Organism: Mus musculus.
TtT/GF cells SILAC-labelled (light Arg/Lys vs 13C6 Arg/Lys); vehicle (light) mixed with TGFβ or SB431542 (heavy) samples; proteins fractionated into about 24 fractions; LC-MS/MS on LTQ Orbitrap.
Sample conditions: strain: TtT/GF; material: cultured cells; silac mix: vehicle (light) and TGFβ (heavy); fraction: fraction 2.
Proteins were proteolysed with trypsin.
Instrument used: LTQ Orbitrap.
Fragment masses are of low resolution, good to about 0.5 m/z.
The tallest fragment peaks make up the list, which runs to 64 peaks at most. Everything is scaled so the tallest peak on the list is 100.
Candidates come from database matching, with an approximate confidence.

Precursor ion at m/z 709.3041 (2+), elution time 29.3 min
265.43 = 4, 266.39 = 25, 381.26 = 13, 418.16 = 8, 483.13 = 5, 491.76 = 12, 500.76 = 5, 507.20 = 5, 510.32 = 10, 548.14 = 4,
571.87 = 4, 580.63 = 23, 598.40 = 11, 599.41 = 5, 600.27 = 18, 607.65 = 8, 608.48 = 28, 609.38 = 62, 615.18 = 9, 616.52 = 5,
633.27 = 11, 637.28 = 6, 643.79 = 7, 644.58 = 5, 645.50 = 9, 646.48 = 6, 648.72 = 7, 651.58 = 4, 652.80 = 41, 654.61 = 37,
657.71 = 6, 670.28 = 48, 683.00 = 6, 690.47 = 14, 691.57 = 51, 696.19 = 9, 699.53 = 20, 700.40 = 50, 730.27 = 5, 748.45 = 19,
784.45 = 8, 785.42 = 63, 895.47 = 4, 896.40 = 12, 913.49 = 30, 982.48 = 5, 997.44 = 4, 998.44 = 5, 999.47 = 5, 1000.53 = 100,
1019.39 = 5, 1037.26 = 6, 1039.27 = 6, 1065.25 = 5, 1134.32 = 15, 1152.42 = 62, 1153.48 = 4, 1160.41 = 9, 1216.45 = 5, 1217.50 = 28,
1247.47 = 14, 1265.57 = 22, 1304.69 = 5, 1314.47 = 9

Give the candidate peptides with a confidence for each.
LSGC[Carbamidomethyl]SQDC[Carbamidomethyl]EDLK[Label:13C(6)] (prob. 0.99)

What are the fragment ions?
266.39 is y2; 381.26 is y3; 418.16 is b4; 491.76 is y8-H2O++; 500.76 is y8++; 510.32 is y4; 600.27 is y10-H2O++; 609.38 is y10++; 615.18 is b6-H2O; 633.27 is b6; 652.80 is y11++; 670.28 is y5; 700.40 is precursor-H2O++; 730.27 is b7-H2O; 748.45 is b7; 785.42 is y6; 895.47 is y7-H2O; 896.40 is y7-NH3; 913.49 is y7; 982.48 is y8-H2O; 1000.53 is y8; 1019.39 is b9-H2O; 1037.26 is b9; 1134.32 is b10-H2O; 1152.42 is b10; 1153.48 is b10 M+1; 1160.41 is y9; 1217.50 is y10; 1247.47 is b11-H2O; 1265.57 is b11; 1304.69 is y11

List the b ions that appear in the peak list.
b4, b6, b7, b9, b10 and b11.

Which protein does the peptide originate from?
Prolow-density lipoprotein receptor-related protein 1 (Lrp1, Q91ZX7), residues 2950 to 2961.

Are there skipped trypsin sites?
Missed cleavages: none.